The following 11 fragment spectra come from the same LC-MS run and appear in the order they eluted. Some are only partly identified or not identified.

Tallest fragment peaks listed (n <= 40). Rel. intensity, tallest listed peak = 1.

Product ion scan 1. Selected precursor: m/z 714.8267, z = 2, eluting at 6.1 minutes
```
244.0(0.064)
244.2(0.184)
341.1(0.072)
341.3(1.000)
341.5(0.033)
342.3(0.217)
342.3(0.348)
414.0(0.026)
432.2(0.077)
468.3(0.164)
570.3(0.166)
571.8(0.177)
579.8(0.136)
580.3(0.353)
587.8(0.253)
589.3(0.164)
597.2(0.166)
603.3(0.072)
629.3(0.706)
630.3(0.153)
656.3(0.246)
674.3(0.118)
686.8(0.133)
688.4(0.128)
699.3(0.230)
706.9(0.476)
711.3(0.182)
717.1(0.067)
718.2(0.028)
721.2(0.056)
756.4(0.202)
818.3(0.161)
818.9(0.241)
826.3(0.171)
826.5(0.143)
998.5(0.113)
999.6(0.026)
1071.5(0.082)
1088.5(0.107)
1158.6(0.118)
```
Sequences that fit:
- GNVC(cam)GDAK(cam)NDPPK - 75%
Identified fragments:
y2 244.2
y3 341.3
y7++ 414.0
y5 570.3
y10++ 579.8
b6 603.3
y11++ 629.3
b7-H2O 656.3
b7 674.3
y7 826.3
y9 998.5
y9 M+1 999.6
b10-NH3 1071.5
b10 1088.5
y10 1158.6

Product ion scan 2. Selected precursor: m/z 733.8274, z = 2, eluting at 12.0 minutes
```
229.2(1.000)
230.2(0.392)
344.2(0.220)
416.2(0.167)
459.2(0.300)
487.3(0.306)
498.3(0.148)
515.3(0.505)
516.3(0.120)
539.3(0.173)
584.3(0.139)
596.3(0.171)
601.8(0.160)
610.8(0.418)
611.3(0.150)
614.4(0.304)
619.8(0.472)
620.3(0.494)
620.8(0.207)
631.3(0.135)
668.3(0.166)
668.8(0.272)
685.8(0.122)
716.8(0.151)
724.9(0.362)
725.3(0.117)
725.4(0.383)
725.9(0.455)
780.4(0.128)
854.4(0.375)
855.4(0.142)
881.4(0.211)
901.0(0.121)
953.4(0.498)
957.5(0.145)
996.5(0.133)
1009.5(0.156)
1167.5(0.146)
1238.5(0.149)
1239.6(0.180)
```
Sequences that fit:
- AGDSQGDHLQNDPL - 99%
Molecular formula: C59H91N19O25
Error: -2.1 ppm
Identified fragments:
y2 229.2
y3 344.2
b5 459.2
b6-H2O 498.3
b6 516.3
b12++ 619.8
b7 631.3
b13++ 668.3
precursor-H2O++ 724.9
b9 881.4
b10 1009.5
b12 1238.5

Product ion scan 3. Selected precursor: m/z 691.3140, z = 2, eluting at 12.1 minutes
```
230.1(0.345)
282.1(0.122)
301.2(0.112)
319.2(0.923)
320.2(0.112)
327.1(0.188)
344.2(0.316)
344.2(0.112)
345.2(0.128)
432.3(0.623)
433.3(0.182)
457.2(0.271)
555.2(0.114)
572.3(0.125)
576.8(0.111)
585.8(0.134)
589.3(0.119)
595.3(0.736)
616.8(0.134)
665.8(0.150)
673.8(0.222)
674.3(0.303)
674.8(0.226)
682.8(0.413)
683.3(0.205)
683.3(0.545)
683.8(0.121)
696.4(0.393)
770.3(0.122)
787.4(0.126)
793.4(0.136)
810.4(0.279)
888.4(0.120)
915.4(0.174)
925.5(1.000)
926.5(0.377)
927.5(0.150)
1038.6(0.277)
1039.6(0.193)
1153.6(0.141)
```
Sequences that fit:
- DNNLDNTYLN(deam)GK - 90%
Molecular formula: C57H88N16O24
Error: -1.7 ppm
Identified fragments:
b2 230.1
y3-H2O 301.2
y3 319.2
b3-NH3 327.1
b3 344.2
y4 432.3
y4 M+1 433.3
b4 457.2
b5-NH3 555.2
b5 572.3
y10++ 576.8
y5 595.3
y6 696.4
b7-NH3 770.3
b7 787.4
y7-NH3 793.4
y7 810.4
y8 925.5
y8 M+1 926.5
y9 1038.6
y9 M+1 1039.6

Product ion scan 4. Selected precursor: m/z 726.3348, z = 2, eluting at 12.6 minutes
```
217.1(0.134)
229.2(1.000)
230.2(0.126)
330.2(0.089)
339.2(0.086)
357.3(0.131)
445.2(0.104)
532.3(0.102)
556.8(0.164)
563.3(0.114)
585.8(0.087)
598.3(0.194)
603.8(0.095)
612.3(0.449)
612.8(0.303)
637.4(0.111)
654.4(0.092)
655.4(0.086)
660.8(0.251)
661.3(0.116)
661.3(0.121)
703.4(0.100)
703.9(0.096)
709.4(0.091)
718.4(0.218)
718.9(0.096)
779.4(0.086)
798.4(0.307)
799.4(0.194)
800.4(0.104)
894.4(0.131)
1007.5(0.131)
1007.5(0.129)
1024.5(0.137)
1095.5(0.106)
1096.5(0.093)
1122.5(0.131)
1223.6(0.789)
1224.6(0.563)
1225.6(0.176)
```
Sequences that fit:
- TDIDSEHPEAQPL - 99%
Molecular formula: C61H94N16O25
Error: -1.8 ppm
Identified fragments:
b2 217.1
y2 229.2
b3 330.2
y3-H2O 339.2
y3 357.3
b4 445.2
b5 532.3
b11++ 612.3
y6-NH3 637.4
y6 654.4
b12++ 660.8
b6 661.3
b7 798.4
b7 M+1 799.4
y9 1007.5
b9 1024.5
b10 1095.5
b10 M+1 1096.5
y10 1122.5
b11 1223.6
b11 M+1 1224.6

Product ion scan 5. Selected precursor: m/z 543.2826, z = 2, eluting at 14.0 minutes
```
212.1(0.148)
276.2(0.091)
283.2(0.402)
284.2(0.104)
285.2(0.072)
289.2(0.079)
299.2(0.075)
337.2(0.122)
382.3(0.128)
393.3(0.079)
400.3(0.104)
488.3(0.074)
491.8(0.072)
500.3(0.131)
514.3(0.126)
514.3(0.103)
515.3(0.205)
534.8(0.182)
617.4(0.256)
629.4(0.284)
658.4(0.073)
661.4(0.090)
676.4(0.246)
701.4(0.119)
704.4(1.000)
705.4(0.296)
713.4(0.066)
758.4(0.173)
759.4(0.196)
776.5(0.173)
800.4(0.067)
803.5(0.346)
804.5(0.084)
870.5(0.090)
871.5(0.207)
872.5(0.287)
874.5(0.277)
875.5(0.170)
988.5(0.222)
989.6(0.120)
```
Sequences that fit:
- PNAVSEAELR - 99%
Molecular formula: C45H76N14O17
Error: -0.6 ppm
Identified fragments:
b2 212.1
b3 283.2
b4 382.3
y7-H2O++ 393.3
y3-NH3 400.3
y4 488.3
y5 617.4
y6 704.4
y6 M+1 705.4
y7 803.5
y7 M+1 804.5
y8 874.5
y8 M+1 875.5
y9 988.5
y9 M+1 989.6

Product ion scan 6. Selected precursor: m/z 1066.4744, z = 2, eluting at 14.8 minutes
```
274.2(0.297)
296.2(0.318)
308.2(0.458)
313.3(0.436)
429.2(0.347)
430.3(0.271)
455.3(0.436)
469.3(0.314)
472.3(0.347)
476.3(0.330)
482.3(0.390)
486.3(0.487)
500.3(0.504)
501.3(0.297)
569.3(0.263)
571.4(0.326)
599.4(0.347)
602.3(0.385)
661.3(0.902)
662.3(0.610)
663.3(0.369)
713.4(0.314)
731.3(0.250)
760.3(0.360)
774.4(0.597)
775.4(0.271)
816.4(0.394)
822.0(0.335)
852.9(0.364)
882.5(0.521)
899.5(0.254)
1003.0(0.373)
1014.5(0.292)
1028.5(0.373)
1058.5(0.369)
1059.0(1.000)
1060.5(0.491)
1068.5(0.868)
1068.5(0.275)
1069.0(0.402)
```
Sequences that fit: unidentified

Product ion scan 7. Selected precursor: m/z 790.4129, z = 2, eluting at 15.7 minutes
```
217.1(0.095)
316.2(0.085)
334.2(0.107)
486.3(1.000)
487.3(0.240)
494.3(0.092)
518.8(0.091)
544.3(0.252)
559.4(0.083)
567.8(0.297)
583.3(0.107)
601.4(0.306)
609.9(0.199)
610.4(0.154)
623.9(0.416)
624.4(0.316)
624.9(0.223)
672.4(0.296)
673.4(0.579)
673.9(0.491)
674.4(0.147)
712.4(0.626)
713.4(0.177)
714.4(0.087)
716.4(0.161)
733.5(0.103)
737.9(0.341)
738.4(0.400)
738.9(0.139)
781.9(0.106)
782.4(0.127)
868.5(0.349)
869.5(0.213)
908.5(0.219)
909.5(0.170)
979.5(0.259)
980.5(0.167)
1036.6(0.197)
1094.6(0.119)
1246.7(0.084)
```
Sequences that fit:
- KEEVPEPVAGPIVES - 99%
Molecular formula: C70H114N16O25
Error: -1.8 ppm
Identified fragments:
y2-H2O 217.1
y3-H2O 316.2
y3 334.2
b4 486.3
b4 M+1 487.3
b10++ 518.8
y5 544.3
b5 583.3
y6 601.4
b12++ 623.9
y7 672.4
b13++ 673.4
b6 712.4
b6 M+1 713.4
b14++ 737.9
y9 868.5
y9 M+1 869.5
b8 908.5
b9 979.5
b9 M+1 980.5
b10 1036.6
y11 1094.6
b12 1246.7

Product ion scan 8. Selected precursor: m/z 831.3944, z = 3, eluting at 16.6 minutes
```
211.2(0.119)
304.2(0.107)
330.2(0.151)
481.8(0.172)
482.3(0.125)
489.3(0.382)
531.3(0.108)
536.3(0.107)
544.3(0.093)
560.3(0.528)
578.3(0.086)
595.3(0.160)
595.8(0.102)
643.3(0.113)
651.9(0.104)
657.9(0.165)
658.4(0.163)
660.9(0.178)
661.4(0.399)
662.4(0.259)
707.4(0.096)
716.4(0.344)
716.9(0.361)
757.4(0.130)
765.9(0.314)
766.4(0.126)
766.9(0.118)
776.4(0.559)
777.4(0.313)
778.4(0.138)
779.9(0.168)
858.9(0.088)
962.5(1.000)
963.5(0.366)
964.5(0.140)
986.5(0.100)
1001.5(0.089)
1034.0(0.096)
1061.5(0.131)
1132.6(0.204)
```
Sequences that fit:
- EVTVDGDK(cam)VATMQVWDTAGQER - 60%
Identified fragments:
b2-H2O 211.2
y2 304.2
b3 330.2
y8++ 481.8
y4 489.3
y9++ 531.3
b10++ 536.3
b5 544.3
y5 560.3
y10++ 595.3
y6-H2O or b12-H2O++ 643.3
y11++ 660.9
y6 661.4
b13-H2O++ 707.4
b7 or b13++ 716.4
b14++ 765.9
y7 776.4
y7 M+1 777.4
b15++ 858.9
y8 962.5
y8 M+1 963.5
y9 1061.5
y20++ 1132.6

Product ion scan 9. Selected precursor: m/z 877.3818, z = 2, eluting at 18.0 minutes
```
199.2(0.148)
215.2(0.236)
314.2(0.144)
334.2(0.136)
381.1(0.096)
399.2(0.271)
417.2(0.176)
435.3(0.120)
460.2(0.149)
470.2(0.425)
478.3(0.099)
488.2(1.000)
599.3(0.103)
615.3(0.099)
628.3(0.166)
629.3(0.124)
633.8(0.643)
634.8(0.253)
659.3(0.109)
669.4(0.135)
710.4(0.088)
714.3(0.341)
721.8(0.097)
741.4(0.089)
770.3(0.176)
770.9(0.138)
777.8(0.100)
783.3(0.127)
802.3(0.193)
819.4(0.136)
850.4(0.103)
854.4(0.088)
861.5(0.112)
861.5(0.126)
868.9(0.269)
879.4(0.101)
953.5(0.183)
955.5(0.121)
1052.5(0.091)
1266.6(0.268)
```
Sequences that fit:
- EGDDAPESPDIHFEPV - 90%
Molecular formula: C76H108N18O30
Error: +0.7 ppm
Identified fragments:
y2 215.2
b4-H2O 399.2
b4 417.2
a5 460.2
b5-H2O 470.2
b5 488.2
y5 628.3
y11++ 633.8
y12++ 669.4
b7 714.3
y6 741.4
b14++ 770.3
b8-H2O 783.3
y8 953.5
y11 1266.6

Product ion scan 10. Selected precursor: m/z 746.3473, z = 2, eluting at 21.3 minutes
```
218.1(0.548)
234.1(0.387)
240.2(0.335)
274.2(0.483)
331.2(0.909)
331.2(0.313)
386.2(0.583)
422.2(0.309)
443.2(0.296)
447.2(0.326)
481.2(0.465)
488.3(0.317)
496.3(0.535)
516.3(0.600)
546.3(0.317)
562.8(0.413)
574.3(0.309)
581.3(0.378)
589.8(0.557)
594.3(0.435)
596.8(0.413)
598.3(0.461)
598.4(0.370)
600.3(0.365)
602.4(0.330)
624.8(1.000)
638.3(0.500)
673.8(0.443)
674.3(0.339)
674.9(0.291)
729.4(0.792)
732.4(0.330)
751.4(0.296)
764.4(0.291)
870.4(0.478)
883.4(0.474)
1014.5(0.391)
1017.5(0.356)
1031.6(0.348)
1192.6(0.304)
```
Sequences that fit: unidentified

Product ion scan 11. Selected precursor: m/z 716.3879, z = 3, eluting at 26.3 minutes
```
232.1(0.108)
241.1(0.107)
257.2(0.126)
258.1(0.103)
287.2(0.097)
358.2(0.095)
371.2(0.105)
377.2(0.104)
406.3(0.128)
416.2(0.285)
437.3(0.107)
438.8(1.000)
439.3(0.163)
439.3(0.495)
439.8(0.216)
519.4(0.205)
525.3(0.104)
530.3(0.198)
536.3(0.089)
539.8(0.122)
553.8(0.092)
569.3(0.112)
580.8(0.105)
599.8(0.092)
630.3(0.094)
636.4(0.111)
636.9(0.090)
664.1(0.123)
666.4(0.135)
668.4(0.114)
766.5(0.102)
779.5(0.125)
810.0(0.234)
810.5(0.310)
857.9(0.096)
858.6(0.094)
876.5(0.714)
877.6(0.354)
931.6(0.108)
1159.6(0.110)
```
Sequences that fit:
- SAQELAK(cm)SLGDIPLFLTSAK - 70%
Identified fragments:
b3 287.2
y4 406.3
b4 416.2
b8++ 437.3
y8++ 438.8
y5 519.4
b12++ 636.4
y18+++ 664.1
y6 666.4
y7 779.5
y15++ 810.0
y8-H2O 858.6
y8 876.5
y8 M+1 877.6

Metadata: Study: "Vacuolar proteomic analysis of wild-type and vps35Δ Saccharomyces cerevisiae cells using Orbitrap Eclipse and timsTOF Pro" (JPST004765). The specimen is from Saccharomyces cerevisiae. Label-free proteomics of vacuoles isolated from wild-type and vps35Δ (retromer-deficient) Saccharomyces cerevisiae BY4741 cells harvested at stationary phase. The aim is to identify retromer cargoes that accumulate on vacuoles when retromer fails and that promote vacuolar membrane curvature linked to lipid droplet degradation. Vacuoles isolated from stationary-phase yeast cells; label-free LC-MS/MS acquired on Orbitrap Eclipse and timsTOF Pro for cross-validation. Sample details: strain: BY4741; material: isolated vacuoles; genotype: vps35 deletion; time: stationary phase. Digestion protease: trypsin. The fragment scans are low resolution (about ±0.5 m/z).